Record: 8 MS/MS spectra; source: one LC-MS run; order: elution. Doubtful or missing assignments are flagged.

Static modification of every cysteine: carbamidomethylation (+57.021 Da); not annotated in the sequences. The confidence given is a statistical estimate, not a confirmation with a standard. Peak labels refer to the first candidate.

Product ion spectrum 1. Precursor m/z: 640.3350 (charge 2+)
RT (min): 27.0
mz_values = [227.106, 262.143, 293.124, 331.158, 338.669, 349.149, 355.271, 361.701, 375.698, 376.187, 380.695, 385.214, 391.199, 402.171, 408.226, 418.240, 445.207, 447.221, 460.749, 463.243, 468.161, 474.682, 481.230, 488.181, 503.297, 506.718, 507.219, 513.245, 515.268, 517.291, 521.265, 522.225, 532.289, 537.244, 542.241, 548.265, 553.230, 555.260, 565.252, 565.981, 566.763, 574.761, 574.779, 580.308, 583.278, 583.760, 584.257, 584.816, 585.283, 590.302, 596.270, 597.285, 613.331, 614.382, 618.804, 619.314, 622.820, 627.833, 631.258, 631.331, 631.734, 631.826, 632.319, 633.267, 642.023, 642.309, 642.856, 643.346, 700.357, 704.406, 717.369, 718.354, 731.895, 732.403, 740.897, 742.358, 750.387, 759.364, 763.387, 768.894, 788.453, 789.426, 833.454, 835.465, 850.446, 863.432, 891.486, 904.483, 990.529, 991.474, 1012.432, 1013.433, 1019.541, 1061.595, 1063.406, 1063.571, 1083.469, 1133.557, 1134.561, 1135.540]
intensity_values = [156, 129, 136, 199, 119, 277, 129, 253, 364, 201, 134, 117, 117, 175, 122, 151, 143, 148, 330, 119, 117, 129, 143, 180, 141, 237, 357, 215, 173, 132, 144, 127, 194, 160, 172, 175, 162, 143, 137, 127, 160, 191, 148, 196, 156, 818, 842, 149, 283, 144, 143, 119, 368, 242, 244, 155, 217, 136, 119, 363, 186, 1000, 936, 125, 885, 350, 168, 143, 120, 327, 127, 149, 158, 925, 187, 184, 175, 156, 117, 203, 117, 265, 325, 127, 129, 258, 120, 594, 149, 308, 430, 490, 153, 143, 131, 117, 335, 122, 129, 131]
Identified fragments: 262.143 is y2, 376.187 is y3, 385.214 is b3, 408.226 is b7-H2O++, 447.221 is y4, 515.268 is b4-NH3, 532.289 is b4, 548.265 is y5, 619.314 is b5, 631.331 is parent-H2O++, 631.826 is parent-NH3++, 643.346 is y6-H2O, 704.406 is a6, 732.403 is b6, 833.454 is b7, 904.483 is b8, 1133.557 is b10, 1134.561 is b10 isotope
Peptide: RVEFSITANDK (99%)
PTMs: none | Precursor error: -1.1 ppm | Order not fixed by the main ion series: R1-E3

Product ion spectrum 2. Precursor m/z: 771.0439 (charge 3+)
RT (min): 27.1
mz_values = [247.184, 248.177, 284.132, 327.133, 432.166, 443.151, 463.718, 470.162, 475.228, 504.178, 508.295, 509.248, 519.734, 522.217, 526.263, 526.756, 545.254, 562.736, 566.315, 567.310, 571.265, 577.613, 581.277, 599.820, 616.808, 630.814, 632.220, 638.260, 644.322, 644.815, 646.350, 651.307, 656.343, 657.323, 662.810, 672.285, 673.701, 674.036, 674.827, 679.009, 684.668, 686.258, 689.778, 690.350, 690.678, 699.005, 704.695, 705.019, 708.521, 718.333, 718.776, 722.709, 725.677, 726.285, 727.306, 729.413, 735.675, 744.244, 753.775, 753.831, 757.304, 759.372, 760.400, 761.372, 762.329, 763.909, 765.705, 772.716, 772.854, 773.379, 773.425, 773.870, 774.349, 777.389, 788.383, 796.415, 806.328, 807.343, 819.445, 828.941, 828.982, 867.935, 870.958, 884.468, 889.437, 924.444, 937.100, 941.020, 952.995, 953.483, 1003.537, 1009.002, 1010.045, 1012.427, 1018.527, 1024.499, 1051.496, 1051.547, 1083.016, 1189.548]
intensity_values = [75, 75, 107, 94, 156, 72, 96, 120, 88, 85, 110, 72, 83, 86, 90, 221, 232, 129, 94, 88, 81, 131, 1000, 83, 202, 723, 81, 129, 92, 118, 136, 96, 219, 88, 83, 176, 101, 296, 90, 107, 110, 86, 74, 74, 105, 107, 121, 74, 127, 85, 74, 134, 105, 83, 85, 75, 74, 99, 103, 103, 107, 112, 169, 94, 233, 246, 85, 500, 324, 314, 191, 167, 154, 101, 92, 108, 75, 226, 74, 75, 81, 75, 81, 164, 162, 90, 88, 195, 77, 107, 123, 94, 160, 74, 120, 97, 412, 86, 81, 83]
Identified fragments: 526.263 is y10++, 581.277 is b9++, 630.814 is b10++, 644.322 is y12++, 679.009 is y18+++, 889.437 is y16++, 953.483 is y17++, 1009.002 is y18-H2O++, 1024.499 is b8, 1051.496 is y10, 1083.016 is b19++
Peptide: FEEKEVYVHVPTGANYSDVK (90%)
PTMs: none | Precursor error: -3.0 ppm | Order not fixed by the main ion series: F1-E2, E5-V8, P11-V19

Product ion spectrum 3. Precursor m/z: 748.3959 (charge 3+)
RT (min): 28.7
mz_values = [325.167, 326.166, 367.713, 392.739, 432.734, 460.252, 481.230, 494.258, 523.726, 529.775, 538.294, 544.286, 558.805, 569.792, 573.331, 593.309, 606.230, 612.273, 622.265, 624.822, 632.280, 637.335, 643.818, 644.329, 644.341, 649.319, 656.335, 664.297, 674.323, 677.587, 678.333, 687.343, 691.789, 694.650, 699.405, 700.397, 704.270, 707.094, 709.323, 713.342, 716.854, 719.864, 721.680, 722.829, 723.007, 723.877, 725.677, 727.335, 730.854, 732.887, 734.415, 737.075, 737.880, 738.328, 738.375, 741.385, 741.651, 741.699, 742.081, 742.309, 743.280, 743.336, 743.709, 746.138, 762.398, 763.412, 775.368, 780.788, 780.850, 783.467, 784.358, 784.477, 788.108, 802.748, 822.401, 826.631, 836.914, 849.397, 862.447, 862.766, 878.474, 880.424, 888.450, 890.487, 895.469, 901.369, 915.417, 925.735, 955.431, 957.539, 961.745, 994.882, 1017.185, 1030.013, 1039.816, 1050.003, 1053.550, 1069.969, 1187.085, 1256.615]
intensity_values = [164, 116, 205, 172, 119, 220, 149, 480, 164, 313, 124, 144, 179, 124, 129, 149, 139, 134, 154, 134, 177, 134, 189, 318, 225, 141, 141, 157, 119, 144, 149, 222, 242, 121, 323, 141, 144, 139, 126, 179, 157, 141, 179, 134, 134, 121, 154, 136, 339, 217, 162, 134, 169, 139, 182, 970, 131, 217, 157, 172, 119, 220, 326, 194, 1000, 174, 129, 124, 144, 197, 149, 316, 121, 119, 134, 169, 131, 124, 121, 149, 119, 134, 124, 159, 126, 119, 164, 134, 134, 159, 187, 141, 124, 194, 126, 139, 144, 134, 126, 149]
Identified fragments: 325.167 is b6++, 460.252 is y4, 494.258 is b9++, 529.775 is b10++, 573.331 is y5, 593.309 is y12++, 643.818 is b13++, 649.319 is b6, 678.333 is b14-H2O++, 687.343 is b14++, 730.854 is b15++, 741.385 is y15++, 762.398 is b7, 783.467 is y7, 957.539 is y9, 1053.550 is y21++
Peptide: HFAVHGIPQAGGNSSPILVGER (90%)
PTMs: none | Precursor error: +2.3 ppm | Order not fixed by the main ion series: F2-G6, P8-Q9, G11-N13, P16-I17, V19-R22

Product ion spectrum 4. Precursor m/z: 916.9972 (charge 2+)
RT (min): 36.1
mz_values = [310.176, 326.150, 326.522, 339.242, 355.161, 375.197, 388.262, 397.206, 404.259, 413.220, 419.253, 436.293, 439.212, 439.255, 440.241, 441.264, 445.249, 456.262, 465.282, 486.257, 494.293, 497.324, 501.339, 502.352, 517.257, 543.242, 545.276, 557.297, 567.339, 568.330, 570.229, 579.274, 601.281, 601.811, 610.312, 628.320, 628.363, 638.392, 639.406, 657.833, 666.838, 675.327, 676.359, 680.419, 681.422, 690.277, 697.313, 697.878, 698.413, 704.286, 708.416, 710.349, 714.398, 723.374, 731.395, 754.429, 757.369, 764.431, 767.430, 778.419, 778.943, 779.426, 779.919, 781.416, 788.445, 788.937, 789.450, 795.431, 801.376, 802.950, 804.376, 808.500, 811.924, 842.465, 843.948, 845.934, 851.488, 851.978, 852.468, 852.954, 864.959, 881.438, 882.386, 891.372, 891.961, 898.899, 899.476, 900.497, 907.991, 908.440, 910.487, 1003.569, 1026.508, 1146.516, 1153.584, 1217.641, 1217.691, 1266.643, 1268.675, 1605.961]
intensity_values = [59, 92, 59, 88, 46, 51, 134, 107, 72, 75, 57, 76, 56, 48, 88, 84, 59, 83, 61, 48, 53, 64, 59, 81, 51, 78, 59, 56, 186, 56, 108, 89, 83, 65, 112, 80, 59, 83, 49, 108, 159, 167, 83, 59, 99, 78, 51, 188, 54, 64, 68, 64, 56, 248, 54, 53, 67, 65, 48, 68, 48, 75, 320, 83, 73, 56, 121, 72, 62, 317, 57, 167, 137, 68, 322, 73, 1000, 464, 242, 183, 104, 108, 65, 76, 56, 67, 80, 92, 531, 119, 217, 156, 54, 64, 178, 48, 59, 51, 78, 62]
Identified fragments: 326.150 is b3, 339.242 is int PLK, 388.262 is y3, 436.293 is int PPLK, 501.339 is y4, 567.339 is b5, 638.392 is y5, 657.833 is b12-H2O++, 666.838 is b12++, 680.419 is b6, 697.878 is y12++, 723.374 is b13++, 754.429 is y13++, 778.419 is b7-NH3, 779.919 is b14++, 795.431 is b7, 802.950 is y14++, 808.500 is y7, 842.465 is y15-H2O++, 843.948 is b15++, 851.488 is y15++, 907.991 is parent-H2O++, 910.487 is b8, 1153.584 is y10
Peptide: MPPLKLDDDAVHLLQK (99%)
PTMs: none | Precursor error: -3.7 ppm | Order not fixed by the main ion series: A10-V11

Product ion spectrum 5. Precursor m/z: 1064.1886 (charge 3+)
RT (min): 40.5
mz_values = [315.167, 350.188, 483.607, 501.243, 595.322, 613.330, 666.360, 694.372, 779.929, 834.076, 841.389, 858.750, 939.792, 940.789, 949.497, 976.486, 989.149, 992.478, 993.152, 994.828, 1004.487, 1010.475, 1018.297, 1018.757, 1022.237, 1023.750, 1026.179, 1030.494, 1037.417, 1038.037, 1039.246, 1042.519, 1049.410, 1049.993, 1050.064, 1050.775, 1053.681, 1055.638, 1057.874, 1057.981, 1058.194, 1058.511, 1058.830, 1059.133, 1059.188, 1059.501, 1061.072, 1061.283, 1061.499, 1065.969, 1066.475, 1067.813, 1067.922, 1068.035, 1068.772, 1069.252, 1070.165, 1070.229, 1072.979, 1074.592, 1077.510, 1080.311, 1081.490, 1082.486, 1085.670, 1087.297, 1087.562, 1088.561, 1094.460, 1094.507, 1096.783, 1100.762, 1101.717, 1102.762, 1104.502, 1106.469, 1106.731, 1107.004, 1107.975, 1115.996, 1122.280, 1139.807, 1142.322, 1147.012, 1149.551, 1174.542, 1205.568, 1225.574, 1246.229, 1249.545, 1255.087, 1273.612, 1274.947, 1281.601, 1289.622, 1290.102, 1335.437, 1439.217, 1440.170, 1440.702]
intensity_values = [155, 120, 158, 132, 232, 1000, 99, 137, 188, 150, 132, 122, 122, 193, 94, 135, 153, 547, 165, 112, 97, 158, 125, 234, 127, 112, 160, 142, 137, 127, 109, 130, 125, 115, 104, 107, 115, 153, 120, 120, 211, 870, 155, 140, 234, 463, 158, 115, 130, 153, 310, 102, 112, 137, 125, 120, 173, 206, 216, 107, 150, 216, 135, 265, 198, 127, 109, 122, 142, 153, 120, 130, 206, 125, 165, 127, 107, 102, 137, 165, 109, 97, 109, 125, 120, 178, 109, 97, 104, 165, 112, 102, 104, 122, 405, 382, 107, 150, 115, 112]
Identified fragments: 315.167 is b3, 595.322 is b6-H2O, 613.330 is b6, 694.372 is b14++, 949.497 is b19++, 1026.179 is y28+++, 1058.194 is parent-H2O+++, 1058.511 is parent-NH3+++, 1087.562 is b21++, 1205.568 is y21++, 1289.622 is y23++
Peptide: NTVGQIPAEGGIIHGLPNELYDNSSEFYR (60%)

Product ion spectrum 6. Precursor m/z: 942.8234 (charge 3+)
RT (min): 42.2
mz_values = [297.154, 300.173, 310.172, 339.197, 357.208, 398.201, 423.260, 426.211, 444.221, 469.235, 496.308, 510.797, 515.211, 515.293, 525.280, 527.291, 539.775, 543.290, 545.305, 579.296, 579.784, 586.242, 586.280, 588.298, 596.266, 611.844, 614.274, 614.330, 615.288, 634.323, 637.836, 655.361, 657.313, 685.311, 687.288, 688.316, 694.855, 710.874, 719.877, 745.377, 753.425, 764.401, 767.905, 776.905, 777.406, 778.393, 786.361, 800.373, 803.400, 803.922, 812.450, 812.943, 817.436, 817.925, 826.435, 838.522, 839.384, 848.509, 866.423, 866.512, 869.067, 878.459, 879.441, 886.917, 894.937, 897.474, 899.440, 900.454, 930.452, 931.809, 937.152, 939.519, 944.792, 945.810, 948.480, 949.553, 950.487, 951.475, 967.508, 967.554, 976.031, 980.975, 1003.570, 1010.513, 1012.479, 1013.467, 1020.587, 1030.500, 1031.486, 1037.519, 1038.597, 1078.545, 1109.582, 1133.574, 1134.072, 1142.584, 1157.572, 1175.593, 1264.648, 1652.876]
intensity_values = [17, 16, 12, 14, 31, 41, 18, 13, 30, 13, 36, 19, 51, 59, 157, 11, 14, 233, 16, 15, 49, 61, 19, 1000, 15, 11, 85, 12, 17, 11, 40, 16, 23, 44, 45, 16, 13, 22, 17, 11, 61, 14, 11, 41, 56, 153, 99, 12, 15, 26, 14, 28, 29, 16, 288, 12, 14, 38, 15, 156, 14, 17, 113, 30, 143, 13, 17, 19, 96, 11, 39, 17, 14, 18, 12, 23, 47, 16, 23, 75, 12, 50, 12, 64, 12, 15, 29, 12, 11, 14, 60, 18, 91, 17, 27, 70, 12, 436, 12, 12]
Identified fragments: 297.154 is int PQA, 300.173 is b2, 310.172 is y2, 398.201 is int PQAT, 423.260 is y3, 426.211 is b4-H2O, 444.221 is b4, 515.211 is int PSSEN, 515.293 is a5, 525.280 is b5-H2O, 539.775 is y9++, 543.290 is b5, 579.296 is y10-H2O++, 579.784 is y10-NH3++, 588.298 is y10++, 614.274 is int PSSENV, 637.836 is y11++, 694.855 is y12++, 753.425 is b7, 778.393 is y6, 838.522 is a8, 848.509 is b8-H2O, 866.512 is b8, 879.441 is y7, 894.937 is y16++, 930.452 is y17++, 937.152 is parent-NH3+++, 949.553 is b9-H2O, 950.487 is y8, 967.554 is b9, 980.975 is y18++, 1020.587 is b10-H2O, 1037.519 is y19++, 1038.597 is b10, 1078.545 is y9, 1133.574 is y21-H2O++, 1134.072 is y21-NH3++, 1142.584 is y21++, 1157.572 is y10-H2O, 1175.593 is y10
Peptide: LWGSVPLLTAPSSENVPQATPEEIYK (99%)
PTMs: none | Precursor error: -0.1 ppm | Order not fixed by the main ion series: L1-W2, G3-S4, P6-L7, P11-E14, P21-E23, Y25-K26

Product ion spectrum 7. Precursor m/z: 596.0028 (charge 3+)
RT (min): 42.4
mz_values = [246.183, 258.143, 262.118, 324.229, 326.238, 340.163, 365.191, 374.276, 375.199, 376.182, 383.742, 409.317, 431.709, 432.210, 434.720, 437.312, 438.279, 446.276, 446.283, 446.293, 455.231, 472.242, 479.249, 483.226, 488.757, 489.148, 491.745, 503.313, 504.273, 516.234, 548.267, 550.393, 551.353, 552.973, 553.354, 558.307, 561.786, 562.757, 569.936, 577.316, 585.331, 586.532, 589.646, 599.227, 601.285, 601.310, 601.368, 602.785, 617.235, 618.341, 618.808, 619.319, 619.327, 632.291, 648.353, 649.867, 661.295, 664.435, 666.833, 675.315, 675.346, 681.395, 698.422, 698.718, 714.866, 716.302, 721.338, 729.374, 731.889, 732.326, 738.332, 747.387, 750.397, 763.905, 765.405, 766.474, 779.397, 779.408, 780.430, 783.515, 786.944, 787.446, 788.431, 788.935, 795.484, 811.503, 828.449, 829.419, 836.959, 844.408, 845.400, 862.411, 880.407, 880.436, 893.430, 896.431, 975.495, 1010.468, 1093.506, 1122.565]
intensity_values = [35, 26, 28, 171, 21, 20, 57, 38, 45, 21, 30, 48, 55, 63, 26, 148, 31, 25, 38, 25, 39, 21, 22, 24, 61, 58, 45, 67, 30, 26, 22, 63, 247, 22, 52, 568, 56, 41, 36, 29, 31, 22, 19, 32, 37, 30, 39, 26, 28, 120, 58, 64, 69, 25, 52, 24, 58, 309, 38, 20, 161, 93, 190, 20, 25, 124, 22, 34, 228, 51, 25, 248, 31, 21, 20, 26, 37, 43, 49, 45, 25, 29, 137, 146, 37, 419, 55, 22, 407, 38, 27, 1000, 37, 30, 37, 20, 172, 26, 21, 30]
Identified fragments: 246.183 is y2, 258.143 is int EK, 262.118 is int NF, 324.229 is b3, 365.191 is y6-H2O++, 374.276 is y3, 375.199 is int INF, 376.182 is int FID, 409.317 is a4, 431.709 is y7++, 437.312 is b4, 472.242 is int DEKV, 479.249 is y8-H2O++, 489.148 is int DEDE, 503.313 is y4, 550.393 is b5, 551.353 is int PLLIN, 558.307 is y14+++, 561.786 is y9++, 601.310 is y5-NH3, 618.341 is y5, 618.808 is y10++, 664.435 is b6, 666.833 is y11-NH3++, 675.346 is y11++, 698.422 is int PLLINF, 729.374 is y6-H2O, 731.889 is y12++, 747.387 is y6, 783.515 is a7, 788.431 is y13++, 788.935 is y13++ isotope, 811.503 is b7, 828.449 is y14-NH3++, 836.959 is y14++, 844.408 is y7-H2O, 862.411 is y7, 975.495 is y8, 1122.565 is y9
Peptide: IPLLINFIDEDEKVK (99%)
PTMs: none | Precursor error: -3.3 ppm | Order not fixed by the main ion series: V14-K15

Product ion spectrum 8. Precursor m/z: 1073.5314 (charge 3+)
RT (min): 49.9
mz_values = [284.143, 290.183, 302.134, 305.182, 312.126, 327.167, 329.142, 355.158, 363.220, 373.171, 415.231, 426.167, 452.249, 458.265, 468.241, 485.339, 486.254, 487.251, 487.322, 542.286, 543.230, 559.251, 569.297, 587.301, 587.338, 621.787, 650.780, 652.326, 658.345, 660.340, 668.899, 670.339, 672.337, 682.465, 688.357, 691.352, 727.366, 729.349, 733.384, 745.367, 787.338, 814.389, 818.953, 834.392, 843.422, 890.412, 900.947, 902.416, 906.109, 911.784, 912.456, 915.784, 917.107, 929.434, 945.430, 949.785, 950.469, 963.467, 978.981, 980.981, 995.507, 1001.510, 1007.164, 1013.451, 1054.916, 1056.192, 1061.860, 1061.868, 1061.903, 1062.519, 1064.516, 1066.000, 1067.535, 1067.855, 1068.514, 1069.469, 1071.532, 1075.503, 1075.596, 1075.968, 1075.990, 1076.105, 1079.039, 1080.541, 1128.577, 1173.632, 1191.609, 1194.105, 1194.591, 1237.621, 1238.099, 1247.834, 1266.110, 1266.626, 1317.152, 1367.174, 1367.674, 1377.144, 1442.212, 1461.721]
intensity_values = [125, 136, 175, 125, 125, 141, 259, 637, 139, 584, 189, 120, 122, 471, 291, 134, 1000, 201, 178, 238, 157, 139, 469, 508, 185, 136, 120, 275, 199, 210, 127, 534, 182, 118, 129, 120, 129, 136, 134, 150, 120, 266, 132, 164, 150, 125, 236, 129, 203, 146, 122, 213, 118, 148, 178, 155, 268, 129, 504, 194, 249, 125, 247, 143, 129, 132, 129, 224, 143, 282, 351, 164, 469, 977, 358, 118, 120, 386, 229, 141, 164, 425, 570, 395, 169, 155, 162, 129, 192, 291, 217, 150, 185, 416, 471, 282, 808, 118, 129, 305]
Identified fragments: 302.134 is b3, 355.158 is b4-H2O, 363.220 is y6++, 373.171 is b4, 468.241 is b5-H2O, 486.254 is b5, 487.322 is y4, 569.297 is b6-H2O, 587.301 is b6, 660.340 is y11++, 670.339 is b7-H2O, 688.357 is b7, 727.366 is b8-H2O, 745.367 is b8, 814.389 is b9-H2O, 945.430 is b10-H2O, 950.469 is y17++, 978.981 is y18++, 1062.519 is b11, 1067.535 is parent-H2O+++, 1067.855 is parent-NH3+++, 1079.039 is y20++, 1128.577 is y21++, 1191.609 is y10, 1194.105 is y22++, 1237.621 is y23++, 1266.110 is y24++, 1367.174 is y26++, 1367.674 is y26++ isotope
Peptide: AETALTTGSMVSLGGFGGYVQFGFDHTIINK (99%)
PTMs: none | Precursor error: -0.9 ppm | Order not fixed by the main ion series: A1-T3, S12-L13, G15-V20, F22-D25, H26-T27, I28-K31

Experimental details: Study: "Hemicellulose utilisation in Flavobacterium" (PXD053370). Sample: Flavobacterium sp. F52. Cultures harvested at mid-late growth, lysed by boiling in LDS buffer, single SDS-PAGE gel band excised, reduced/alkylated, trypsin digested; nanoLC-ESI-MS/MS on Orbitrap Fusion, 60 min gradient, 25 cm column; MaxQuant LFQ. Sample details: strain: DSM2064 (UW101); material: whole cells; medium: minimal A medium with xyloglucan. Enzymatic digestion was performed using trypsin. Note that the instrument was Orbitrap Fusion.